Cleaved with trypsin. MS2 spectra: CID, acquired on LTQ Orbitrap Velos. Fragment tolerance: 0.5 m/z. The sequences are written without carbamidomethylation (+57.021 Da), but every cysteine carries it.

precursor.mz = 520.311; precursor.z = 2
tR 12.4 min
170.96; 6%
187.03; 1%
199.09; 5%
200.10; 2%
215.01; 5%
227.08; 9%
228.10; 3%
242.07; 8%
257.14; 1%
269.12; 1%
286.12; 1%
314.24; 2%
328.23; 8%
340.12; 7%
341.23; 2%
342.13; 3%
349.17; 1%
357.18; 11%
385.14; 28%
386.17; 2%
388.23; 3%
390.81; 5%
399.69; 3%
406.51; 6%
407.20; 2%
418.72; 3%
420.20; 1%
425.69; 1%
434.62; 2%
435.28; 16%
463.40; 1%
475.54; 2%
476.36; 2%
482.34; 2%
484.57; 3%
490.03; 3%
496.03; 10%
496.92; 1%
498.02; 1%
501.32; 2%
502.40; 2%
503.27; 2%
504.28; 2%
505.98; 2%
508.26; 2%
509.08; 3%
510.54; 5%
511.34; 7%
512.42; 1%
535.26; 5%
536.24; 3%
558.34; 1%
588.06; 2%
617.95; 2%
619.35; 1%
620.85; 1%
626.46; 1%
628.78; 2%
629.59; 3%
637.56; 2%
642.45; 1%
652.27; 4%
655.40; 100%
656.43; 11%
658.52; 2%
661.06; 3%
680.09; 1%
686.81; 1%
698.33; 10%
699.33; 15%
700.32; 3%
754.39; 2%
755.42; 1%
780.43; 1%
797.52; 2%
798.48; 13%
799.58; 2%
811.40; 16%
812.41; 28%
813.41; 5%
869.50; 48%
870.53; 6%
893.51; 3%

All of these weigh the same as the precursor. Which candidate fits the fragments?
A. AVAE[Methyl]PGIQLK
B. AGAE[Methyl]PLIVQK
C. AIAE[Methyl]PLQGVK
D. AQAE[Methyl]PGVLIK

Option A.

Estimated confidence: 0.90
Peak assignments: 242.07: b3, 328.23: y6^2, 357.18: a4, 385.14: b4, 386.17: b4 13C, 388.23: y3, 399.69: y7^2, 435.28: y8^2, 501.32: y4, 652.27: b7, 655.40: y6, 656.43: y6 13C, 798.48: y7, 799.58: y7 13C, 869.50: y8, 870.53: y8 13C, 893.51: b9